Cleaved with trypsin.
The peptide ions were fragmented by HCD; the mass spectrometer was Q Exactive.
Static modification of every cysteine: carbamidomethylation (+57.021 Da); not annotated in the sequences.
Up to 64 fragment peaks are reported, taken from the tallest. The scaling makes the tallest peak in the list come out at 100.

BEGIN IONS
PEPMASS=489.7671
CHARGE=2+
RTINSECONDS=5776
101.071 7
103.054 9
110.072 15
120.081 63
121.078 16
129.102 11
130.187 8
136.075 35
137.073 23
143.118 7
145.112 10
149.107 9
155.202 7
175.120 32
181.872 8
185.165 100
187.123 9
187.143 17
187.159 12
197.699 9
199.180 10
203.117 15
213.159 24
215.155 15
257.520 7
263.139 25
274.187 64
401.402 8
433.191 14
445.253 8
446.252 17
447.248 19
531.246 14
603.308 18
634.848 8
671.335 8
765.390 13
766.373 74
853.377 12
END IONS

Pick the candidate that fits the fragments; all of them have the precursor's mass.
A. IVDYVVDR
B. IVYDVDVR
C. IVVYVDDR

IVYDVDVR, option B. Per candidate, the matched b and y ions number 3 for A, 5 for B and 3 for C.

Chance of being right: 0.90
Ions assigned:
mz,ion
136.075,Y immonium
175.120,y_1+
185.165,a_2+
213.159,b_2+
263.139,internal VY
274.187,y_2+
603.308,y_5+
766.373,y_6+